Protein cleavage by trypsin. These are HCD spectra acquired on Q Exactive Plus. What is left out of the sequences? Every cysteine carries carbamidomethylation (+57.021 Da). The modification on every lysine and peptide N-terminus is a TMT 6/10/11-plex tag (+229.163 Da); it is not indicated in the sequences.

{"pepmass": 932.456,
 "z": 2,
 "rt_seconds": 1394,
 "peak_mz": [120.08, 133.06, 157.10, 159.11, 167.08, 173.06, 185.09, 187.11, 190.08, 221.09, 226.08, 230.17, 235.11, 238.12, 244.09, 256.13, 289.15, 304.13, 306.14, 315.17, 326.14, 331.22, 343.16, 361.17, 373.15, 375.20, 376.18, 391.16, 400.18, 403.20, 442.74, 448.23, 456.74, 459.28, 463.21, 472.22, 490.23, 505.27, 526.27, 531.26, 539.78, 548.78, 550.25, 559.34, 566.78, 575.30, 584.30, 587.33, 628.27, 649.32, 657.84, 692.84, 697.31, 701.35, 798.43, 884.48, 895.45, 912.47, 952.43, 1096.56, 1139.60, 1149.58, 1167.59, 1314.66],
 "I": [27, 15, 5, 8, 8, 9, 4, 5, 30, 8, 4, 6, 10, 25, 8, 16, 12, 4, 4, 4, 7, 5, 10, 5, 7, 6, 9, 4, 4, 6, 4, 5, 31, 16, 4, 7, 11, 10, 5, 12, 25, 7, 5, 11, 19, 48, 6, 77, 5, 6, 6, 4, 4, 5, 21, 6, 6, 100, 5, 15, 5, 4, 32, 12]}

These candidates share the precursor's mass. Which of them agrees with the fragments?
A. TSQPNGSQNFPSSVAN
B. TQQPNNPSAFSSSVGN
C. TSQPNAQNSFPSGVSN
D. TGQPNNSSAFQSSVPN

Option: B; peptide: TQQPNNPSAFSSSVGN.

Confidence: confident, 99%
What each peak is:
* 120.08 = imm F
* 133.06 = y1
* 157.10 = int VG
* 159.11 = int SV-CO
* 167.08 = int PS-H2O
* 173.06 = y2-NH3
* 185.09 = int PS
* 187.11 = int SV
* 190.08 = y2
* 230.17 = intact tag
* 235.11 = int FS
* 238.12 = int PSA-H2O
* 256.13 = int PSA
* 289.15 = y3
* 306.14 = int SAF
* 326.14 = int PNN
* 331.22 = b1
* 361.17 = int SSSV
* 376.18 = y4
* 403.20 = int PSAF
* 459.28 = b2
* 463.21 = y5
* 490.23 = int PSAFS
* 550.25 = y6
* 559.34 = a3
* 587.33 = b3
* 697.31 = y7
* 798.43 = b5
* 884.48 = a6
* 895.45 = b6-NH3
* 912.47 = b6
* 952.43 = y10
* 1096.56 = b8
* 1139.60 = a9
* 1149.58 = b9-H2O
* 1167.59 = b9
* 1314.66 = b10